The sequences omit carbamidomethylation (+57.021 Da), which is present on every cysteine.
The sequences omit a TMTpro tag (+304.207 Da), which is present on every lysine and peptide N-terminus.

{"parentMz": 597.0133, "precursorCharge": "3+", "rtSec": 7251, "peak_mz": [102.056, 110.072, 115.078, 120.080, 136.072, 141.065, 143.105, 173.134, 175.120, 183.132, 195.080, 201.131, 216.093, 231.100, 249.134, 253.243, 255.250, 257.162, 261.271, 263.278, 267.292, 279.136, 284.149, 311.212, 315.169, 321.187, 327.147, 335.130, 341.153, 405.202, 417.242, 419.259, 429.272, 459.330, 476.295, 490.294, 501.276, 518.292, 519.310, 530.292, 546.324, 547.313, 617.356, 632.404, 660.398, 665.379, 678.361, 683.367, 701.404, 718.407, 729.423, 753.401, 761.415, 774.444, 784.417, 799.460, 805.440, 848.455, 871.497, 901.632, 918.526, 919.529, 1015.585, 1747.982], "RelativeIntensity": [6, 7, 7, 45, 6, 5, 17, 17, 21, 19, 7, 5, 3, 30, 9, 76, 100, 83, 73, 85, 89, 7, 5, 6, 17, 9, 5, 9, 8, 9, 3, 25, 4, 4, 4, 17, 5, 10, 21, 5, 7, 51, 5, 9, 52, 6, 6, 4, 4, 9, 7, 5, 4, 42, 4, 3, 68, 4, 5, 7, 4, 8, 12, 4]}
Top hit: NAGLNPISTVTELR
Confidence in the match: probable, 90%
Modifications: only the fixed ones; Theoretical neutral mass: 1788.0066 Da; Mass error: +6.4 ppm; Matched intensity: 29%; Backbone bonds with an ion: 12 of 13; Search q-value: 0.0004; Measured neutral mass: 1788.018 Da
Peak annotations: immonium E = 102.056, y1 = 175.120, y3 = 417.242, b1 = 419.259, b2 = 490.294, y4 = 518.292, b3-17 = 530.292, b3 = 547.313, y5 = 617.356, a4 = 632.404, b4 = 660.398, y6 = 718.407, b5 = 774.444, y7 = 805.440, b6 = 871.497, y8 = 918.526, y9 = 1015.585

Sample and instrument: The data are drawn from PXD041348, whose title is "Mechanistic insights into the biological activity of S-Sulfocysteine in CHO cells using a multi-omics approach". The sample under study is from Cricetulus griseus. Recorded for this sample: run type: fraction series; strain: CHO-K1 GS; material: cells; extract: tryptic peptides, high pH reversed-phase fraction; fraction: fraction 3. Proteins were proteolysed with trypsin. Note that the instrument was timsTOF Pro.